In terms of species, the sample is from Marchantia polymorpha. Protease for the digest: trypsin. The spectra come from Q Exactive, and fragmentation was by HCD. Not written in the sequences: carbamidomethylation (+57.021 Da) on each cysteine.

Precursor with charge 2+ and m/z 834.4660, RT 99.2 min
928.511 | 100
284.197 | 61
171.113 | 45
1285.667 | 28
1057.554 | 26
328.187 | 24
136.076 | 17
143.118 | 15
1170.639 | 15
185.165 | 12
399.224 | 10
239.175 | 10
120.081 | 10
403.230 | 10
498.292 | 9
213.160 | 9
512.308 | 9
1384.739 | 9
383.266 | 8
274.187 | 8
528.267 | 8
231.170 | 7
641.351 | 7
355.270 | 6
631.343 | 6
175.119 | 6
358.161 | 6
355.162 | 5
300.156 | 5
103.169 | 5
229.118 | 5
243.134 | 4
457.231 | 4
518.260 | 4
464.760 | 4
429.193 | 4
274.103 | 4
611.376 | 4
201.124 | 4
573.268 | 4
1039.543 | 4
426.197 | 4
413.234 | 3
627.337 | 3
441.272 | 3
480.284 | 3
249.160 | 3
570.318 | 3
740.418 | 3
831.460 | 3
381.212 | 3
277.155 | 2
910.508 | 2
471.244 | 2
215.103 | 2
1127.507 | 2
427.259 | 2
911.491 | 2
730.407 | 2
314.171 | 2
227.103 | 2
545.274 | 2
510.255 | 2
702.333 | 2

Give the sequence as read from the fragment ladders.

Precursor m/z 834.4660, charge 2+, neutral mass 1666.917 Da.

Reading from the C-terminal end, the y series starts at water plus a proton (19.018):
y1 175.119: +156.101 = R
y2 274.187: +99.068 = V
y3 403.230: +129.043 = E
y4 518.260: +115.030 = D
y5 631.343: +113.083 = L/I
y6 730.407: +99.064 = V
y7 831.460: +101.053 = T
y8 928.511: +97.051 = P
y9 1057.554: +129.043 = E
y10 1170.639: +113.085 = L/I
y11 1285.667: +115.028 = D
y12 1384.739: +99.072 = V
Taking the last y ion from MH+ leaves 283.19 = an open gap

b series (read from the N-terminus; start 1.007, a proton):
b2 171.113: +170.106 = a gap (could be A + V, or G + L/I, in either order)
b3 284.197: +113.084 = L/I
b4 383.266: +99.069 = V
b5 498.292: +115.026 = D
b6 611.376: +113.084 = L/I
b7 740.418: +129.042 = E

Putting the steps together: <170.106>LVDLEPTVLDEVR. This is not a full sequence. Leu and Ile weigh the same, so both are written L.

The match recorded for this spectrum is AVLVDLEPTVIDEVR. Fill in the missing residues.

AV accounts for the 170.106 gap (calc. 170.106).
Total: 1666.914 Da calculated, 1666.917 Da from the precursor.

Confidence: 0.99
Peaks accounted for: 928.511 [y8], 284.197 [b3], 171.113 [b2], 1285.667 [y11], 1057.554 [y9], 328.187 [LVD internal], 143.118 [a2], 1170.639 [y10], 185.165 [VL-CO internal], 403.230 [y3], 498.292 [b5], 213.160 [VL internal], 1384.739 [y12], 383.266 [b4], 274.187 [y2], 355.270 [a4], 631.343 [y5], 175.119 [y1], 358.161 [DLE internal], 229.118 [DL internal], 243.134 [LE internal], 457.231 [VDLE internal], 518.260 [y4], 464.760 [y8^2], 611.376 [b6], 201.124 [TV internal], 1039.543 [y9-H2O], 441.272 [LVDL internal], 480.284 [b5-H2O], 740.418 [b7], 831.460 [y7], 910.508 [y8-H2O], 215.103 [VD internal], 427.259 [VLVD internal], 911.491 [y8-NH3], 730.407 [y6], 227.103 [EP internal]